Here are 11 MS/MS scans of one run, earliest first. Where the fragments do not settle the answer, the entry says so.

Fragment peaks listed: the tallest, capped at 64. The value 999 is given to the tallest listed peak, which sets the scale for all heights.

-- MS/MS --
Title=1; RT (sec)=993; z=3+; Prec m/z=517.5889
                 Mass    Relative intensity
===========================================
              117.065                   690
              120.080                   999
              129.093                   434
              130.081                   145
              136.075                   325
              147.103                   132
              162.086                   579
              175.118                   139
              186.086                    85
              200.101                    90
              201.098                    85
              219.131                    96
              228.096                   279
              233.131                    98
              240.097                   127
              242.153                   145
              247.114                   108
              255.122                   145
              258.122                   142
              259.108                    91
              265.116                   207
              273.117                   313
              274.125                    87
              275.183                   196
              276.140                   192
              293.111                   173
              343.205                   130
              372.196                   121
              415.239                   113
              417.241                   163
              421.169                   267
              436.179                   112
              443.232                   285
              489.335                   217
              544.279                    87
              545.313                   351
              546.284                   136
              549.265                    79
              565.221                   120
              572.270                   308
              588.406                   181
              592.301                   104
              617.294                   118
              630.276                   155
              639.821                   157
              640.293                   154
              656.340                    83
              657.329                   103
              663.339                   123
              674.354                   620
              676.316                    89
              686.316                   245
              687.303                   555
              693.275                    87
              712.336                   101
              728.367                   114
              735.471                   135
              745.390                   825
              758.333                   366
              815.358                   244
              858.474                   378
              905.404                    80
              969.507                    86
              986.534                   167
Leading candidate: [+57.0215]-SQYEQLAEQNRK
Estimated probability: 75%
Peak assignments: 745.390 y6; 117.065 a1; 674.354 y5; 858.474 y7; 545.313 y4; 136.075 imm. Y; 273.117 b2; 421.169 int. QYE; 986.534 y8; 639.821 y10^2; 565.221 b4; 728.367 y6-NH3; 436.179 b3; 657.329 y5-NH3; 693.275 b5; 969.507 y8-NH3; 656.340 y5-H2O

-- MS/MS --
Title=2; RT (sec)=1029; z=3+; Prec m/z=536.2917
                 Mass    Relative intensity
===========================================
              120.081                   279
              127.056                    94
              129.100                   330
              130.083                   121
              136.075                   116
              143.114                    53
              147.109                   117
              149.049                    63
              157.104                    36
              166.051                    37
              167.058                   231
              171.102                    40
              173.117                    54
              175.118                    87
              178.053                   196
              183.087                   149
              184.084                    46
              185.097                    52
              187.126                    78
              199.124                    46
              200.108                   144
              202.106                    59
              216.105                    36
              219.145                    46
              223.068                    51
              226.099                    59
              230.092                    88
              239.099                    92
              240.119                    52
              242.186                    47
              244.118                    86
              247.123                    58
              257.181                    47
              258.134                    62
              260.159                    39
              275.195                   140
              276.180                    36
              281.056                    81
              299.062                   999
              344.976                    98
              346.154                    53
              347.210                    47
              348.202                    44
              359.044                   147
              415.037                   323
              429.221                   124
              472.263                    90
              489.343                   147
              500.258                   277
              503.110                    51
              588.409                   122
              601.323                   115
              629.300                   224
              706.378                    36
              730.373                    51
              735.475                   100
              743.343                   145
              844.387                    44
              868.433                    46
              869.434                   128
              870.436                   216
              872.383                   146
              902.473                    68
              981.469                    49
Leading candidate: [+57.0215]-RTNAENEFVTIKK
Estimated probability: 65%
Peak assignments: 120.081 imm. F; 500.258 b4; 629.300 b5; 489.343 y4; 872.383 b7; 743.343 b6; 429.221 b3; 588.409 y5; 735.475 y6; 472.263 a4; 844.387 a7

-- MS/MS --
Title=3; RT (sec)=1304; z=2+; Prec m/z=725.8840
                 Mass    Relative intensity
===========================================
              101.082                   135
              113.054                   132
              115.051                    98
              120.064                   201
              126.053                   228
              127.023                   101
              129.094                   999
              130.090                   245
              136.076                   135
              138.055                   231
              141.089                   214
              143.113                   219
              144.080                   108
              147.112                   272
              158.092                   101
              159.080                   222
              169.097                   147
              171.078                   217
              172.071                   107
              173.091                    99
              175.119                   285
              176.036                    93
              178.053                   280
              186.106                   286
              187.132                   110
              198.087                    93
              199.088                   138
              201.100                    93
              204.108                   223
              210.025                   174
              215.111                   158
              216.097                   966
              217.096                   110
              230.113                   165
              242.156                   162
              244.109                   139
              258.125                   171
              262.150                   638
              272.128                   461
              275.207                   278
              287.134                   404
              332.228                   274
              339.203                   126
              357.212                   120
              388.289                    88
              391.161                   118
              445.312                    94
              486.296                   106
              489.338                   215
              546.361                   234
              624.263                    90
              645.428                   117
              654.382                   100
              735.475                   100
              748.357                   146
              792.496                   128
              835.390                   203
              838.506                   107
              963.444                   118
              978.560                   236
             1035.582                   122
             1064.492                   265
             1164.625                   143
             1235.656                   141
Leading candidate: TNAENEFVTIK[+57.0215]K
Estimated probability: 60%
Other contenders: TNAE[+57.0215]NEFVTIKK (prob. 5%)
Peak assignments (top candidate): 216.097 b2; 287.134 b3; 332.228 y2; 147.112 y1; 546.361 y4; 1164.625 y9; 1235.656 y10; 792.496 y6; 1035.582 y8; 391.161 int. NEF; 645.428 y5; 445.312 y3; 198.087 b2-H2O

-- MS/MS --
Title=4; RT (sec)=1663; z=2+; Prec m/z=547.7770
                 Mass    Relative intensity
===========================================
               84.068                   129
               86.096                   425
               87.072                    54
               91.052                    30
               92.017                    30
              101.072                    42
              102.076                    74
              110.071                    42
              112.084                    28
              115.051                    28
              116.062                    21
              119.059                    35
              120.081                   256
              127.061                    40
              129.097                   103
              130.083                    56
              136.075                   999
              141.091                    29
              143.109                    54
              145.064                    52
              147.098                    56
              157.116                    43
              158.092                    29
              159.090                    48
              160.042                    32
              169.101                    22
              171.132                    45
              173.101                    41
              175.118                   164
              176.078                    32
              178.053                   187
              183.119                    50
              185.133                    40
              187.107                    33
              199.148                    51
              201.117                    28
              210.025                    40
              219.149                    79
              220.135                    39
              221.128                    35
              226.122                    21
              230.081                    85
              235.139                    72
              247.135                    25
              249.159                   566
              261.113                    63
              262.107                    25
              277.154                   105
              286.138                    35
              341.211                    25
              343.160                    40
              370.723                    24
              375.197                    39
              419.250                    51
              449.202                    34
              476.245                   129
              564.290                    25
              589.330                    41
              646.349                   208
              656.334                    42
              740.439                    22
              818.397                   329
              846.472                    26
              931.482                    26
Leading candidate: YLD[+57.0215]GLTAER
Estimated probability: 90%
Peak assignments: 136.075 imm. Y; 249.159 a2; 86.096 imm. L/I; 818.397 y7; 646.349 y6; 175.118 y1; 476.245 y4; 277.154 b2; 589.330 y5; 343.160 int. LD[+57.0215]G; 375.197 y3; 286.138 int. LD[+57.0215]; 449.202 b3; 158.092 y1-NH3; 931.482 y8

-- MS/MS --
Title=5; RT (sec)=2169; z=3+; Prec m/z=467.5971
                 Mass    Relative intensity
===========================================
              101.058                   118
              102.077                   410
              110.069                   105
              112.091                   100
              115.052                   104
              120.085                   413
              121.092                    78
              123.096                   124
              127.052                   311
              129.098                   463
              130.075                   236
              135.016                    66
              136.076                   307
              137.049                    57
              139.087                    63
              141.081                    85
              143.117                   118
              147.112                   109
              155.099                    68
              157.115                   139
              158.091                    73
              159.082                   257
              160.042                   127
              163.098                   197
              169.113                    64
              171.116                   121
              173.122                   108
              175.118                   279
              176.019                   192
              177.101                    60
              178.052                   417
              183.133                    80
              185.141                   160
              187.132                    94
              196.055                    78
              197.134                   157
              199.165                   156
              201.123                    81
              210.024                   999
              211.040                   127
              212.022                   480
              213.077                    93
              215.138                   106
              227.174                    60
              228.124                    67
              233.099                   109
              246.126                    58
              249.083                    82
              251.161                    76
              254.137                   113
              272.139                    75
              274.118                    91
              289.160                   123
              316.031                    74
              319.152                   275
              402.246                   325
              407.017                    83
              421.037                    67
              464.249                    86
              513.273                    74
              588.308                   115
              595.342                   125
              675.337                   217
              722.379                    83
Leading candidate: EIKIEISE[+57.0215]LNR
Estimated probability: 40%
Peak assignments: 402.246 y3; 175.118 y1; 675.337 y5; 595.342 b5-H2O; 289.160 y2; 588.308 y4; 215.138 a2; 158.091 y1-NH3

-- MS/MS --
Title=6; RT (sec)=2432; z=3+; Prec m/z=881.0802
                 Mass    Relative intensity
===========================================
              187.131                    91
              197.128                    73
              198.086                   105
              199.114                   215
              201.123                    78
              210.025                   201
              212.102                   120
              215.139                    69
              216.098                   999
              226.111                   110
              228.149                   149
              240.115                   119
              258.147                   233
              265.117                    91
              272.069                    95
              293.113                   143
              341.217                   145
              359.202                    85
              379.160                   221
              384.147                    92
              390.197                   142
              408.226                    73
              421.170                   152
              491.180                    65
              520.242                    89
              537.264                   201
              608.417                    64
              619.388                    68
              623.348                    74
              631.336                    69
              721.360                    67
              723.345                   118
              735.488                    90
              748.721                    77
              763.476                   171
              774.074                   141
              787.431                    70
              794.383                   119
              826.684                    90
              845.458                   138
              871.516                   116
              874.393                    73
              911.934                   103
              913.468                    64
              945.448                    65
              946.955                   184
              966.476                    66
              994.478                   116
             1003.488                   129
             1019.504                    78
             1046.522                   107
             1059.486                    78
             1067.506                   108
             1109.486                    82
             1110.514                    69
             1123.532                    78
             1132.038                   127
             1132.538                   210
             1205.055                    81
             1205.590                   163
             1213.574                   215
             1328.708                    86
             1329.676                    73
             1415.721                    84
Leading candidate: SQYEQLAE[+57.0215]QNRKDAEAWFNEK
Estimated probability: 45%
Other contenders: SQYEQLAEQNRK[+57.0215]DAEAWFNEK (prob. 20%); SQYEQLAEQNRKD[+57.0215]AEAWFNEK (prob. 5%)
Peak assignments (top candidate): 216.098 b2; 258.147 y2-H2O; 379.160 b3; 1213.574 y19^2; 1132.538 y18^2 M+1; 537.264 y4; 946.955 y15^2; 421.170 int. QYE; 293.113 int. YE; 390.197 y3; 1003.488 y16^2; 1132.038 y18^2; 794.383 y6; 723.345 y5; 1067.506 y17^2; 198.086 b2-H2O; 265.117 int. YE-CO; 520.242 y4-NH3; 1109.486 y9; 1205.055 y19-NH3^2; 1123.532 y18-NH3^2; 491.180 b4-NH3

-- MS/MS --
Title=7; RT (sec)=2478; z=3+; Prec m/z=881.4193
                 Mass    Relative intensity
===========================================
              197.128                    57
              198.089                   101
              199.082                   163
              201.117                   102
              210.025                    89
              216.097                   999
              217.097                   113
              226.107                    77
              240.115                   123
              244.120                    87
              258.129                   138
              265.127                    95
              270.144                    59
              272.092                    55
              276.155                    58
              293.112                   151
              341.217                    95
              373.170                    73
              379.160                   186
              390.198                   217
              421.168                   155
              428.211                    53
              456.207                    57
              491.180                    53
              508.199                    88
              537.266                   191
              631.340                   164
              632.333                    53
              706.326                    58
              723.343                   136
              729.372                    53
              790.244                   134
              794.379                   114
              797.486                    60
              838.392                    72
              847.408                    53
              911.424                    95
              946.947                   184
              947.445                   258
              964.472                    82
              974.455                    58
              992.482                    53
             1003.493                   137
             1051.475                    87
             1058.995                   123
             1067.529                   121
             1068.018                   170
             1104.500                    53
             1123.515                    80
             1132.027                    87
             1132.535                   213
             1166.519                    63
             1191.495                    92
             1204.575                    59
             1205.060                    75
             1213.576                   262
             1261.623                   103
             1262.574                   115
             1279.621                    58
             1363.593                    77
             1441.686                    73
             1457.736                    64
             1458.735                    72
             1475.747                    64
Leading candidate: SQYEQLAEQNRK[+58.0055]DAEAWFNEK
Estimated probability: 35%
Peak assignments: 216.097 b2; 947.445 y15^2; 390.198 y3; 1132.535 y18^2; 537.266 y4; 379.160 b3; 1068.018 y17^2; 421.168 int. QYE; 293.112 int. YE; 723.343 y5; 1058.995 y17-H2O^2; 794.379 y6; 198.089 b2-H2O; 508.199 b4; 1123.515 y18-H2O^2; 1205.060 y19-H2O^2; 373.170 y3-NH3; 838.392 y13-H2O^2; 276.155 y2; 706.326 y5-NH3; 847.408 y13^2; 491.180 b4-NH3

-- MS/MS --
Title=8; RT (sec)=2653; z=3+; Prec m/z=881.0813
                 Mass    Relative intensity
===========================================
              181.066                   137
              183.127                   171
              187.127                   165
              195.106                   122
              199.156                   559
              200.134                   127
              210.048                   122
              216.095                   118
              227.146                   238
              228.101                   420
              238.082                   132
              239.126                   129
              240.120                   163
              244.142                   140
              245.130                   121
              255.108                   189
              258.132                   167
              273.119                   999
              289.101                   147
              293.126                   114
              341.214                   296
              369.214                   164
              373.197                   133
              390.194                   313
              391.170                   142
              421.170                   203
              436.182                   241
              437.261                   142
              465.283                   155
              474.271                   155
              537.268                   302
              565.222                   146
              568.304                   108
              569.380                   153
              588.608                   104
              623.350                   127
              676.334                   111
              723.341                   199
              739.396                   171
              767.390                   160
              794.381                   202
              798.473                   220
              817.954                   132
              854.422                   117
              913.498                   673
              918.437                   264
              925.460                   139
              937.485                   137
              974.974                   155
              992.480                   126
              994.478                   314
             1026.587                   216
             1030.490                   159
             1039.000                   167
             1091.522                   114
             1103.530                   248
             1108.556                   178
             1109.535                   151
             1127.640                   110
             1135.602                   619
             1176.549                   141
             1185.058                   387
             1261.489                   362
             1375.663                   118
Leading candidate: [+57.0215]-SQYEQLAEQNRKDAEAWFNEK
Estimated probability: 70%
Peak assignments: 273.119 b2; 1185.058 y19^2; 994.478 y8; 390.194 y3; 537.268 y4; 918.437 y15^2; 1103.530 y18^2; 436.182 b3; 421.170 int. QYE; 794.381 y6; 723.341 y5; 255.108 b2-H2O; 1039.000 y17^2; 1030.490 y17-NH3^2; 974.974 y16^2; 565.222 b4; 1176.549 y19-NH3^2; 1375.663 y11-H2O

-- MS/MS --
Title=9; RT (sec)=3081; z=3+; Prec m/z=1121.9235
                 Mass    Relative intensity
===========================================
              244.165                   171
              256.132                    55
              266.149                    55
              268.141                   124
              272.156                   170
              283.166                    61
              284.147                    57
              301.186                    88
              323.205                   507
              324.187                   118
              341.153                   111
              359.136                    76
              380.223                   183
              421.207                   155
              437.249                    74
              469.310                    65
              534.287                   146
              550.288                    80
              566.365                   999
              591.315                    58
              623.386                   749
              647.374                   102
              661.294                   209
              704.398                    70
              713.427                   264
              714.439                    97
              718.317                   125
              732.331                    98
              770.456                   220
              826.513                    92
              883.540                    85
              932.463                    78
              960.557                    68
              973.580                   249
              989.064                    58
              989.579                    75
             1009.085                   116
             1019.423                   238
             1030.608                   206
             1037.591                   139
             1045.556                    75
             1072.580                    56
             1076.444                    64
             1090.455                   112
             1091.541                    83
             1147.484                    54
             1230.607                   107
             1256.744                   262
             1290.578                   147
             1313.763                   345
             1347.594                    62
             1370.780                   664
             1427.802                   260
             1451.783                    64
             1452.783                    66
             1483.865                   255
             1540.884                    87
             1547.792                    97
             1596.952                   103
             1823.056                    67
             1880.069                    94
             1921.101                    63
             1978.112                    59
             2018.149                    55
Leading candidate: TVAPSTC[+57.0215]SKPTC[+57.0215]PPPE[+57.0215]LLGGPSVFIFPPKPK
Estimated probability: 70%
Peak assignments: 566.365 y5; 1370.780 y13; 323.205 int. PPK; 1313.763 y12; 713.427 y6; 1256.744 y11; 1483.865 y14; 973.580 y8; 661.294 int. PSTC[+57.0215]SK; 244.165 y2; 272.156 b3; 1290.578 b12; 1037.591 y19^2; 1596.952 y15; 1880.069 y17; 826.513 y7; 932.463 b9; 359.136 int. PTC[+57.0215]; 704.398 int. PPPE[+57.0215]LL; 469.310 y4; 591.315 int. PPPE[+57.0215]L; 989.064 y18^2

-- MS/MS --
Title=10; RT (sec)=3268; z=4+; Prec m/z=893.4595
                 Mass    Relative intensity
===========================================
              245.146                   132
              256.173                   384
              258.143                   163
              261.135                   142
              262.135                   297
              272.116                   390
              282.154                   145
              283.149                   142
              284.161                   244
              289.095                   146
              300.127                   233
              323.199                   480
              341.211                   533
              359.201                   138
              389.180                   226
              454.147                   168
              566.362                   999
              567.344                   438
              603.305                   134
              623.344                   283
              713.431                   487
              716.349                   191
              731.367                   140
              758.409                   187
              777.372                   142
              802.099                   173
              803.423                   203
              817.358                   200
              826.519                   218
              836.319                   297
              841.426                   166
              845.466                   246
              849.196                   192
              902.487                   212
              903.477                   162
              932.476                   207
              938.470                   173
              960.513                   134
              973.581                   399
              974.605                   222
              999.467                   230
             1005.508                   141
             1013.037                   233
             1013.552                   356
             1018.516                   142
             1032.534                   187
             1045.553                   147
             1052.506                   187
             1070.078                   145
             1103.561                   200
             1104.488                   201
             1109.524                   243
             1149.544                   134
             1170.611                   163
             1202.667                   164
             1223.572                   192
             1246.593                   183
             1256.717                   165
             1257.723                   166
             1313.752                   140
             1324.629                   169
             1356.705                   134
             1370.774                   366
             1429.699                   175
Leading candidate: RVESKYGPPC[+57.0215]PPC[+57.0215]PAPEFEGGPSVFLFPPKPK with an M+2 precursor
Estimated probability: 90%
Peak assignments: 566.362 y5; 713.431 y6; 973.581 y8; 256.173 b2; 1370.774 y13; 284.161 int. PSV; 826.519 y7; 1313.752 y12

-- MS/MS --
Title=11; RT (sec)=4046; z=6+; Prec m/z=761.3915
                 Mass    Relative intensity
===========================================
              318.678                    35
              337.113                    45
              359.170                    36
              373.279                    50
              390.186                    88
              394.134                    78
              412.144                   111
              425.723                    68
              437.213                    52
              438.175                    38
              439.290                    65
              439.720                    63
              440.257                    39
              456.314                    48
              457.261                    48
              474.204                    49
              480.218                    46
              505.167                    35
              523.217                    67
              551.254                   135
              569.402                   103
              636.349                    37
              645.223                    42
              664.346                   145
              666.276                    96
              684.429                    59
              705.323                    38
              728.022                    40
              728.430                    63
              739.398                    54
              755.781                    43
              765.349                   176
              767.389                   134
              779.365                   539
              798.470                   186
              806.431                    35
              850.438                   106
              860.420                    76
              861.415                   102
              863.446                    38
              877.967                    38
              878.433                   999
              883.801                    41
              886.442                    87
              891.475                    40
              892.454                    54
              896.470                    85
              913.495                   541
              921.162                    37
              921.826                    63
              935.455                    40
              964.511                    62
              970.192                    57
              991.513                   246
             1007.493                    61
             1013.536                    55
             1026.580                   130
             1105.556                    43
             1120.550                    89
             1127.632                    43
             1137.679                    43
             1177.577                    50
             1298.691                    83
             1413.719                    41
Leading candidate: LGEHNIDVLEGNEQFINAAK[+72.0211]IITHPNFNGNTLDNDIM[+15.9949]LIK
Estimated probability: 25%
Peak assignments: 878.433 b8; 913.495 y8-CH4SO; 779.365 b7; 991.513 b9; 798.470 y7-CH4SO; 551.254 b5; 1026.580 y9-CH4SO; 850.438 a8; 569.402 y5-CH4SO; 1120.550 b10; 390.186 b7^2; 1298.691 y12-CH4SO; 860.420 b8-H2O; 439.720 b8^2; 684.429 y6-CH4SO; 437.213 b4; 1177.577 b11; 373.279 y3; 456.314 y4-CH4SO; 480.218 int. HNID; 1127.632 y10-CH4SO; 1413.719 b25^2; 359.170 int. PNF

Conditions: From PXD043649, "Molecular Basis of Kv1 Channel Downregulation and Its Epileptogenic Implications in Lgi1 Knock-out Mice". Species sampled: Mus musculus. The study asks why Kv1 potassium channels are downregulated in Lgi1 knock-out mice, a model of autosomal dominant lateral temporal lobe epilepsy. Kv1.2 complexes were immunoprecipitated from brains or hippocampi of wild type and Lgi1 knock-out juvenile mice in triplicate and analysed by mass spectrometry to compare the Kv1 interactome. Sample conditions: extract: anti-Kv1.2 immunoprecipitate (CHAPS-solubilised). The proteins had been digested by trypsin. Acquisition instrument: Q Exactive.